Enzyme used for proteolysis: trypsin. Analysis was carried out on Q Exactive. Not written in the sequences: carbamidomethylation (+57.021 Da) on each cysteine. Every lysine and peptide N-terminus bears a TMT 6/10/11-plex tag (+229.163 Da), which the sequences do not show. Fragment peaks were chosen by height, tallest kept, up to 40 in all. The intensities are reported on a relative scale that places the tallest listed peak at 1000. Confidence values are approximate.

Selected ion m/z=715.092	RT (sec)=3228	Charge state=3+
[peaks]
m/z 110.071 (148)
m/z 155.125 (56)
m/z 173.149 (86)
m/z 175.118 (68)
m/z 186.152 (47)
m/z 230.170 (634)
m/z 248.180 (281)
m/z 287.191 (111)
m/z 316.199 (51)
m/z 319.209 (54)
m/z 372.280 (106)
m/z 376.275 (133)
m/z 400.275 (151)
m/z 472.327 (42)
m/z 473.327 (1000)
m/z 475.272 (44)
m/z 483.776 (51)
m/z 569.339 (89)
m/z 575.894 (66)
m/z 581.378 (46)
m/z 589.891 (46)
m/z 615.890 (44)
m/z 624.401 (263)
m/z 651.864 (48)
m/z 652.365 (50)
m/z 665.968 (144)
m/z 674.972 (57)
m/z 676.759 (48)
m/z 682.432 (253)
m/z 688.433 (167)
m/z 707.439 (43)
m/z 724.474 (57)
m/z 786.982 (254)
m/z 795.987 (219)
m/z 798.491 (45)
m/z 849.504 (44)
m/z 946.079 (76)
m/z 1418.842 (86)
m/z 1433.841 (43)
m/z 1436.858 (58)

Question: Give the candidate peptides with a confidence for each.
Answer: GLPARPKS(ph)PLDPK [very high, 99%]

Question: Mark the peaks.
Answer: whole tag at 230.170; b1 at 287.191; a2 at 372.280; y1 at 376.275; b2 at 400.275; y2 at 473.327; b7-NH3++ at 581.378; b7++ at 589.891; b8-H3PO4++ at 624.401; parent-H3PO4+++ at 682.432; b5-NH3 at 707.439; b11-H3PO4++ at 786.982; y5 at 798.491

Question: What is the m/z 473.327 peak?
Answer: That peak, m/z 473.327, is y2: the last 2 residues (PK), charge 1+.

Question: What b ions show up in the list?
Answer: b1, b2 and b7.

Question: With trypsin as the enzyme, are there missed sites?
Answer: The missed-cleavage count is 1, with no cut after K7.

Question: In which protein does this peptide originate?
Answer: ZZ-type zinc finger-containing protein 3 (ZZZ3, Q8IYH5), residues 599 to 611.